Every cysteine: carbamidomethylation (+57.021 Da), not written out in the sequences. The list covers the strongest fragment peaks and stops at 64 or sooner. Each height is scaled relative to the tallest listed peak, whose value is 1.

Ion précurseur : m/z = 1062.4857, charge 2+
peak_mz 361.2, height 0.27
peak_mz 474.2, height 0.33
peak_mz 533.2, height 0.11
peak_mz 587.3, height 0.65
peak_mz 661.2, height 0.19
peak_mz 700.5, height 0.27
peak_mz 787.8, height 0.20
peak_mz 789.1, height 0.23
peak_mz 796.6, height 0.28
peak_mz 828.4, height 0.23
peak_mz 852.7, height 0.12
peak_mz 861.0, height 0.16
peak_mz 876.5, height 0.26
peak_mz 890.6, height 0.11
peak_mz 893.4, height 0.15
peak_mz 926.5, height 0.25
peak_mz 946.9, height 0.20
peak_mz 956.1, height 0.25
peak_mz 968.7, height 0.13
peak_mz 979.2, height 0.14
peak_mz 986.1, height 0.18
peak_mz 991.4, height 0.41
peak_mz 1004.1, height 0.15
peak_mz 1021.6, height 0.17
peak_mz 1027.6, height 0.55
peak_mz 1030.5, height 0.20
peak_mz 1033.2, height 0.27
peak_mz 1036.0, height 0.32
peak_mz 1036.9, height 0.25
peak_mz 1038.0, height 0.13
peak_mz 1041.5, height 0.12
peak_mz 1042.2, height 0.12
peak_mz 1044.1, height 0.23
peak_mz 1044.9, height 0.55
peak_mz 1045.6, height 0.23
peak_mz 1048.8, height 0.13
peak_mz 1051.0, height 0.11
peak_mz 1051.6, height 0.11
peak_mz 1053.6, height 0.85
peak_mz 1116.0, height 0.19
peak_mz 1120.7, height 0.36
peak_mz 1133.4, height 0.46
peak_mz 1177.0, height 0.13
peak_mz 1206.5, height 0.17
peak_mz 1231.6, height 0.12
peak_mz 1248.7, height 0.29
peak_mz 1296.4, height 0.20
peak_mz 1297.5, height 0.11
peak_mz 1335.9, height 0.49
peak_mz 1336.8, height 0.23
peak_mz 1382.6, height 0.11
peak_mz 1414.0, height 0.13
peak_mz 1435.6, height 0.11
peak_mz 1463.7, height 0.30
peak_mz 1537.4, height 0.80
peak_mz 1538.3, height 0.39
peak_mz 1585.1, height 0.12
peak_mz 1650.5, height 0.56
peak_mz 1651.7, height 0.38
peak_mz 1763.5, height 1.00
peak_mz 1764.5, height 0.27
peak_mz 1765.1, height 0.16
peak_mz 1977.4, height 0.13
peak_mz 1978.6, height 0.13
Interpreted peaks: 361.2 y3 | 474.2 y4 | 587.3 y5 | 700.5 y6 | 828.4 y7 | 991.4 y8 | 1120.7 y9 | 1248.7 y10 | 1335.9 y11 | 1463.7 y12 | 796.6 y13 2+ | 861.0 y14 2+ | 926.5 y15 2+ | 533.2 b4 | 661.2 b5 | 789.1 b6 | 876.5 b7 | 1004.1 b8 | 1133.4 b9 | 1296.4 b10 | 1537.4 b12 | 1650.5 b13 | 1763.5 b14 | 1231.6 y10-NH3 | 1053.6 p-H2O 2+ | 1297.5 b10 iso1 | 1336.8 y11 iso1 | 1538.3 b12 iso1 | 1764.5 b14 iso1
Peptide: (-nh3)-CEMEQQSQEYQILLDVK (confident)
Modifications: ammonia loss on the N-terminus; Molecular formula: C90H142N22O33S2; Calculated mass: 2122.9551 Da; Mass error: +0.8 ppm; Cleavages seen: 13 of 16; Protein match: Keratin, type I cytoskeletal 16 (KRT16, P08779); Position in protein: 391-407; Measured neutral mass: 2122.957 Da; Order taken from the database: C1-E2, D15-K17

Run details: The analysed material came from Homo sapiens. Sample conditions: strain: BT474; material: isolated integrin-associated adhesion complexes. Instrument of acquisition: LTQ FT. Expect fragment mass errors of up to 0.5 m/z.